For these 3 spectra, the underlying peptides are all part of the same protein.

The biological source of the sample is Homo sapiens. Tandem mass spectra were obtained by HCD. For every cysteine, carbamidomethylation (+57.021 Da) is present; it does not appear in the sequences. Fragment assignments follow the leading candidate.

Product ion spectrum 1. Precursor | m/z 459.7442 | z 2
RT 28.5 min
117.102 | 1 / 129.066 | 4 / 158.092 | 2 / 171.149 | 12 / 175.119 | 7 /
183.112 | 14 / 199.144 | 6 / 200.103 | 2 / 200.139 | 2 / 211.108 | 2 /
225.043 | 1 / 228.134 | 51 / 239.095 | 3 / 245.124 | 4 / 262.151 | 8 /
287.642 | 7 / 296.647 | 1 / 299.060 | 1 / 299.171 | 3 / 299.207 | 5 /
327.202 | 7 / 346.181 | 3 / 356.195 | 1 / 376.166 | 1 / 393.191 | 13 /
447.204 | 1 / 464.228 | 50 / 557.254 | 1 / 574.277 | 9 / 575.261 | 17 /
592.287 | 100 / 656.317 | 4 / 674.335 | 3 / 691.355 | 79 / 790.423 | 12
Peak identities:
175.119 y1+ +R
262.151 y2+ +S
393.191 y3+ +M
464.228 y4+ +A
592.287 y5+ +Q
296.647 y5++
691.355 y6+ +V
346.181 y6++
790.423 y7+ +V
129.066 b2+ +GA
228.134 b3+ +V
327.202 b4+ +V
158.092 y1-NH3+
245.124 y2-NH3+
376.166 y3-NH3+
447.204 y4-NH3+
574.277 y5-H2O+
575.261 y5-NH3+
287.642 y5-H2O++
674.335 y6-NH3+
200.139 a3+
299.207 a4+
171.149 int(VV-CO)
199.144 int(VV)
200.103 int(QA)
299.171 int(VQA)
Matches:
1. GAVVQAMSR (99%)

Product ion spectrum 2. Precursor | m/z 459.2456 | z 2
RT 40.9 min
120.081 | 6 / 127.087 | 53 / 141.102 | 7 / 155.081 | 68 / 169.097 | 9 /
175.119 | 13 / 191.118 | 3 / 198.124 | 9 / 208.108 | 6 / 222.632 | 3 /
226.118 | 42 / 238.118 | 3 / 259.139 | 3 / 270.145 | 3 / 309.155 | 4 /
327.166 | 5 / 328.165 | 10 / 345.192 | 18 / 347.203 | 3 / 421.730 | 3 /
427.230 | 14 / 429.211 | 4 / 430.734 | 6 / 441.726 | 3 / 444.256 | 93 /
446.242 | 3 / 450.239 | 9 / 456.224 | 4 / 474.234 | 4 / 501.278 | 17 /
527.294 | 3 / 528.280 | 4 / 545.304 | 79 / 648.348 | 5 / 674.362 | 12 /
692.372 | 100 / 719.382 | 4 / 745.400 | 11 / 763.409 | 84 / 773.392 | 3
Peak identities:
175.119 y1+ +R
347.203 y3+ +AT
444.256 y4+ +P
222.632 y4++
545.304 y5+ +T
692.372 y6+ +F
763.409 y7+ +A
430.734 y8++ +P
155.081 b2+ +GP
226.118 b3+ +A
474.234 b5+ +FT
259.139 y2-NH3+
427.230 y4-NH3+
527.294 y5-H2O+
528.280 y5-NH3+
674.362 y6-H2O+
745.400 y7-H2O+
421.730 y8-H2O++
208.108 b3-H2O+
456.224 b5-H2O+
127.087 a2+
198.124 a3+
446.242 a5+
450.239 parent-H2O++
141.102 int(PA-CO)
169.097 int(PA)
270.145 int(TPA)
120.081 immonium F
Matches:
1. GPAFTPATR (99%)

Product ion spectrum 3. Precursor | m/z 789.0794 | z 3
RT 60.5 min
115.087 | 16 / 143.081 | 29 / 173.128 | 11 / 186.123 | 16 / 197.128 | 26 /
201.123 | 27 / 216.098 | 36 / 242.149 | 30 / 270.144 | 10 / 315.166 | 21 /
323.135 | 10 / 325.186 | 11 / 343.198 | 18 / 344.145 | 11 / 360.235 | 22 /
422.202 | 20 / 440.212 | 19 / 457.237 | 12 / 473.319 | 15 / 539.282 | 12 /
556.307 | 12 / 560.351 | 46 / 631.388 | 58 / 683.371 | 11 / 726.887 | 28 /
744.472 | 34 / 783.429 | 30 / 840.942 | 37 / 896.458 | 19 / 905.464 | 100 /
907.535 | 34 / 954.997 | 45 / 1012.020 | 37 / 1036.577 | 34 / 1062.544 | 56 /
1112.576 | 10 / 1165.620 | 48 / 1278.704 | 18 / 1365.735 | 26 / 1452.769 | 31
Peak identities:
360.235 y3+ +GRK
473.319 y4+ +L
560.351 y5+ +S
631.388 y6+ +A
744.472 y7+ +L
907.535 y8+ +Y
1036.577 y9+ +E
1165.620 y10+ +E
1278.704 y11+ +L
1365.735 y12+ +S
683.371 y12++
1452.769 y13+ +S
726.887 y13++
783.429 y14++ +L
840.942 y15++ +D
905.464 y16++ +E
954.997 y17++ +V
1012.020 y18++ +N
1062.544 y19++ +T
143.081 b2+ +AA
242.149 b3+ +V
343.198 b4+ +T
457.237 b5+ +N
556.307 b6+ +V
896.458 y16-H2O++
325.186 b4-H2O+
440.212 b5-NH3+
539.282 b6-NH3+
115.087 a2+
173.128 int(VT-CO)
201.123 int(VT)
216.098 int(TN)
315.166 int(VTN)
344.145 int(VED)
Matches:
1. AAVTNVEDLSSLEEYLASLGRK (99%)

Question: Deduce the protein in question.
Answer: Neuroglobin (NGB, Q9NPG2).

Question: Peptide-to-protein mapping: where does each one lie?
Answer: AAVTNVEDLSSLEEYLASLGRK (74-95), GPAFTPATR (122-130), GAVVQAMSR (138-146).

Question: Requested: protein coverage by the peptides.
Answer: Together they cover 40 out of 151 residues (26%).